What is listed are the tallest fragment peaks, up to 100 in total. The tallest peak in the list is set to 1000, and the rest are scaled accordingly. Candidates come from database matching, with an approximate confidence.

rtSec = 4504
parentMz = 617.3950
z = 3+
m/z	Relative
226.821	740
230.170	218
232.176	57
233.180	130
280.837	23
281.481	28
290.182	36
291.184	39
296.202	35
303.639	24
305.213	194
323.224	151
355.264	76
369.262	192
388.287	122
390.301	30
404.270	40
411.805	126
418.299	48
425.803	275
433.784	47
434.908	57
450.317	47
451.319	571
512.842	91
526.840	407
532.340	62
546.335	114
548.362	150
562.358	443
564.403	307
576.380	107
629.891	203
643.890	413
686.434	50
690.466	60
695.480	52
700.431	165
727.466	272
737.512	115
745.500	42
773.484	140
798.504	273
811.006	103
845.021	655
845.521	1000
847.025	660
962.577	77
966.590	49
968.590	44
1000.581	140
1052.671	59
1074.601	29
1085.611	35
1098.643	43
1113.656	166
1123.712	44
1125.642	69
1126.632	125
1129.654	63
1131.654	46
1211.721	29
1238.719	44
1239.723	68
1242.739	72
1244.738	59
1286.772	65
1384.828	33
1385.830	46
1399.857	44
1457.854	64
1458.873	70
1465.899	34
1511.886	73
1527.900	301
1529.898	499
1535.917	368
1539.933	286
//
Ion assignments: 451.319 y1 +K(+304.21), 564.403 y2 +I, 727.466 y3 +Y, 798.504 y4 +A, 1000.581 y5 +W(+15.99), 1113.656 y6 +L, 737.512 b1 +(+304.21)-K(+304.21), 369.262 b1++, 425.803 b2++ +L, 1052.671 b3 +W(+15.99), 526.840 b3++, 1123.712 b4 +A, 562.358 b4++, 1286.772 b5 +Y, 643.890 b5++, 1399.857 b6 +I, 700.431 b6++, 305.213 cleaved tag
Best match: (+304.21)-K(+304.21)LW(+15.99)AYIK(+304.21)
Confidence in the match: 90%
Modifications: a TMTpro tag on the N-terminus, a TMTpro tag on K1, oxidation on W3 and a TMTpro tag on K7 | Chemical formula: C71[13C]21H147N13[15N]6O19 | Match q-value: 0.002 | Protein: DM2 domain-containing protein (Bd1337, Q6MNC2) | Position in protein: 91-97 | Order not fixed by the main ion series: none

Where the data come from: Cleaved with trypsin. Instrument used: Orbitrap Fusion Lumos.